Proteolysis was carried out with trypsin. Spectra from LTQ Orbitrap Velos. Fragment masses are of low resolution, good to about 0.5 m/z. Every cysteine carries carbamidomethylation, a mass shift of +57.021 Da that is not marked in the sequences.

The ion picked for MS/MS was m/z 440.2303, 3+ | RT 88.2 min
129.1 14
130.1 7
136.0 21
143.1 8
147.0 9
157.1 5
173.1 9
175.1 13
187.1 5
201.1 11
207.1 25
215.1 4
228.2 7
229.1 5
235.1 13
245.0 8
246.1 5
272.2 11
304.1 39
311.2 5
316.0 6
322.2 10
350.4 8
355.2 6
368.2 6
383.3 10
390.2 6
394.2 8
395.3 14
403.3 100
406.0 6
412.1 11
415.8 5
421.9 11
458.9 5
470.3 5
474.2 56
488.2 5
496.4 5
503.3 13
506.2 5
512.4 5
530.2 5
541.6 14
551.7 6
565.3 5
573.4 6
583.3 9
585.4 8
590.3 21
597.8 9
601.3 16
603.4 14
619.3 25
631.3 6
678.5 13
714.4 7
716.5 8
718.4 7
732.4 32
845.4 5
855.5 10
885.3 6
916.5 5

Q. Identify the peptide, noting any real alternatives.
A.
1. LKDLMDEAVER: 0.99

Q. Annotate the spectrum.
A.
y3: 403.3
y4: 474.2
y2: 304.1
b5: 601.3
y5 or y10 2+: 603.4
y1: 175.1
b6: 716.5
y6: 718.4
y1-H2O: 157.1
b8 2+: 458.9
b8: 916.5
b4: 470.3
b7: 845.4

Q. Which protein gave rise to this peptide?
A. arginine--tRNA ligase (CGC21_30810, A0A3Q8IED7), residues 502 to 512 (other genes whose proteins hold it: 1).

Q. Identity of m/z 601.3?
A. Ion: b5. m/z: 601.3. Corresponds to the first 5 residues (LKDLM), charge 1+.

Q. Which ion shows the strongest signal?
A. You are looking at y3 at m/z 403.3, which corresponds to the last 3 residues (VER), charge 1+.